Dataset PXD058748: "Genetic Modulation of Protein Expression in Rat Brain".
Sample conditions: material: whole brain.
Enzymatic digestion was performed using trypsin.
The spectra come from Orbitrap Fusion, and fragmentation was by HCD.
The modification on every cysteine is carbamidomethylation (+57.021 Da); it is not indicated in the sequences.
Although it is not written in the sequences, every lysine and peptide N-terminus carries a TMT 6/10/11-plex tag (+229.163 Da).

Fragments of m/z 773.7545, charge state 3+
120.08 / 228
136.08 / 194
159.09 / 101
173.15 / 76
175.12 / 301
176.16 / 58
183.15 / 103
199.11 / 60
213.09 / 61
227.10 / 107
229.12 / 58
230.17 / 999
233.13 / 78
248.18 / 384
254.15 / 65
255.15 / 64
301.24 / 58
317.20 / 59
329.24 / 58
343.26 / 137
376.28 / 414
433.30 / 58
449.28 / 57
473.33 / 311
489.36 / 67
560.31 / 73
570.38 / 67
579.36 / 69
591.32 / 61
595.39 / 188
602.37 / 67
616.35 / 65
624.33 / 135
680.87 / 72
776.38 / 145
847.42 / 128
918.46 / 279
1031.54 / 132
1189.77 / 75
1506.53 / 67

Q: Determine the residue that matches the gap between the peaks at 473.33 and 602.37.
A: The two peaks differ by 129.04; this matches glutamate (E), residue mass 129.04.

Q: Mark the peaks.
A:
230.17	tag ion
376.28	y1
473.33	y2
560.31	b3
602.37	y3
776.38	b5
847.42	b6
918.46	b7
1031.54	b8

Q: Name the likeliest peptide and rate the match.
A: CAVSEAAIILNSCVEPK, 0.99

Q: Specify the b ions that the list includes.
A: b3, b5, b6, b7 and b8.

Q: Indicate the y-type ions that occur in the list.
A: y1, y2 and y3.

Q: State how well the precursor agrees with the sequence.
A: We calculate m/z 773.7533, so the error is +1.6 ppm.